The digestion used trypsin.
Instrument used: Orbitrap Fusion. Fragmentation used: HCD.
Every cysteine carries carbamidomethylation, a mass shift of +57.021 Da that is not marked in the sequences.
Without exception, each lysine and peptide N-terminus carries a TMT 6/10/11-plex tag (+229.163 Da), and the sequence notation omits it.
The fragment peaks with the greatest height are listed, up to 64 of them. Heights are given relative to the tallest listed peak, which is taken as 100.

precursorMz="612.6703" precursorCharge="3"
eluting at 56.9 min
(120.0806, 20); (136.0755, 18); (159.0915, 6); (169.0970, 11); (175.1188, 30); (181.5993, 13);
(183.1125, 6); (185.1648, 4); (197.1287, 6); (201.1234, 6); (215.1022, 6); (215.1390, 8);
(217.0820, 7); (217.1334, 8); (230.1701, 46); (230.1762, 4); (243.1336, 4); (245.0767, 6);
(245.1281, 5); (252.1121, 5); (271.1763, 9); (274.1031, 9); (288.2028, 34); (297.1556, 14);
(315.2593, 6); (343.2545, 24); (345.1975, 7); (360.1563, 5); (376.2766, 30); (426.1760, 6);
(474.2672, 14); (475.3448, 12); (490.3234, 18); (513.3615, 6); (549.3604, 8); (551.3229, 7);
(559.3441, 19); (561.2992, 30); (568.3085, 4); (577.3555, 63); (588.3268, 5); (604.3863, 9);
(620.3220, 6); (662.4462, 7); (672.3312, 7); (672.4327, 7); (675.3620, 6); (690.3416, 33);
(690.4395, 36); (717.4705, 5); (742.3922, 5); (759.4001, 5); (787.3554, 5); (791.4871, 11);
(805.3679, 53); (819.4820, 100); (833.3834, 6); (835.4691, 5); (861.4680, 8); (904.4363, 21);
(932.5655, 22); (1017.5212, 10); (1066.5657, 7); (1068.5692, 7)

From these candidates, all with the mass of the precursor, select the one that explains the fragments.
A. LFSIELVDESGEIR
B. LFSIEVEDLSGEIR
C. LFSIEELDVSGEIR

Option A.

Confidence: high, 99%
Ion assignments:
819.48: b5
577.36: b3
805.37: y7
230.17: intact tag
690.44: b4
288.20: y2
690.34: y6
561.30: y5
175.12: y1
343.25: b1
932.57: b6
904.44: y8
120.08: imm(F)
559.34: b3-18
490.32: b2
474.27: y4
791.49: a5
1017.52: y9
271.18: y2-17
274.10: int. ESG
215.14: int. IE-28
549.36: a3
672.33: y6-18
662.45: a4
217.08: int. ES
672.43: b4-18
183.11: int. SI-18
201.12: int. SI
245.08: int. DE
215.10: int. VD
315.26: a1
787.36: y7-18
243.13: int. IE